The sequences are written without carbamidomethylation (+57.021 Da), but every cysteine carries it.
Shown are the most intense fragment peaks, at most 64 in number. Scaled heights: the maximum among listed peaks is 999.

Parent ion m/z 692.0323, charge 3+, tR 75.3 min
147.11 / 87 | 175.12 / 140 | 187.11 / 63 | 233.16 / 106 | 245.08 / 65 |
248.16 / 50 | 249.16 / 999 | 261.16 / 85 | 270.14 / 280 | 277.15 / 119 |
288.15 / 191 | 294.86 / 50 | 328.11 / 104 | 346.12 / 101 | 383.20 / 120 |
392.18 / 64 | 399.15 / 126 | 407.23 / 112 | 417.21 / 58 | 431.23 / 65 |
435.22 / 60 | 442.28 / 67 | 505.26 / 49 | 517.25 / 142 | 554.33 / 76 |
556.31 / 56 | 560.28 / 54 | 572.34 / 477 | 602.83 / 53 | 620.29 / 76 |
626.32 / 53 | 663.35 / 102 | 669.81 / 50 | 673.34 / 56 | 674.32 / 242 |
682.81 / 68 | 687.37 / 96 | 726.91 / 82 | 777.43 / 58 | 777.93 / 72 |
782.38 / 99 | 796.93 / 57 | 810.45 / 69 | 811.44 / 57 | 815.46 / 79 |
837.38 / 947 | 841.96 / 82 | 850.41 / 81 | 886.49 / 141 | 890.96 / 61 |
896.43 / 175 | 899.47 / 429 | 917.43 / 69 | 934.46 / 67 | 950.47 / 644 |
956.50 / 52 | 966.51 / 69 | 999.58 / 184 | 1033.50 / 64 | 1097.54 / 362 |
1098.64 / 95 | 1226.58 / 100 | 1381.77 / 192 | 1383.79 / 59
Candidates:
1. YIDETAPWVLAKDPAKEK - 0.99
Modified residues: none; Elemental formula: C96H148N22O29; Precursor error: -1.5 ppm; Intensity explained: 43%; Bonds covered: 12 of 17; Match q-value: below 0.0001; Taxon: Bacillus atrophaeus; Neutral mass: 2073.075 Da
Assigned peaks:
147.11 / 87 <y1> | 175.12 / 140 <?> | 187.11 / 63 <?> | 233.16 / 106 <?> | 245.08 / 65 <?> |
248.16 / 50 <?> | 249.16 / 999 <a2> | 261.16 / 85 <?> | 270.14 / 280 <internal-TAP> | 277.15 / 119 <b2> |
288.15 / 191 <?> | 294.86 / 50 <?> | 328.11 / 104 <internal-DET-H2O> | 346.12 / 101 <internal-DET> | 383.20 / 120 <internal-PWV> |
392.18 / 64 <b3> | 399.15 / 126 <?> | 407.23 / 112 <?> | 417.21 / 58 <?> | 431.23 / 65 <?> |
435.22 / 60 <?> | 442.28 / 67 <?> | 505.26 / 49 <?> | 517.25 / 142 <?> | 554.33 / 76 <y5-H2O> |
556.31 / 56 <?> | 560.28 / 54 <?> | 572.34 / 477 <y5> | 602.83 / 53 <?> | 620.29 / 76 <?> |
626.32 / 53 <?> | 663.35 / 102 <?> | 669.81 / 50 <?> | 673.34 / 56 <?> | 674.32 / 242 <?> |
682.81 / 68 <?> | 687.37 / 96 <y6> | 726.91 / 82 <y13++> | 777.43 / 58 <y14++> | 777.93 / 72 <y14++ 13C> |
782.38 / 99 <?> | 796.93 / 57 <?> | 810.45 / 69 <?> | 811.44 / 57 <?> | 815.46 / 79 <y7> |
837.38 / 947 <?> | 841.96 / 82 <y15++> | 850.41 / 81 <?> | 886.49 / 141 <y8> | 890.96 / 61 <b16-H2O++> |
896.43 / 175 <?> | 899.47 / 429 <y16++> | 917.43 / 69 <?> | 934.46 / 67 <?> | 950.47 / 644 <?> |
956.50 / 52 <?> | 966.51 / 69 <?> | 999.58 / 184 <y9> | 1033.50 / 64 <?> | 1097.54 / 362 <?> |
1098.64 / 95 <y10> | 1226.58 / 100 <?> | 1381.77 / 192 <y12> | 1383.79 / 59 <?>

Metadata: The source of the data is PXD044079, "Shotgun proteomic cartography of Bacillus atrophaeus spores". This one is from Bacillus atrophaeus ATCC 9372. Protein digestion was performed with trypsin. Spectra were acquired on Q Exactive HF.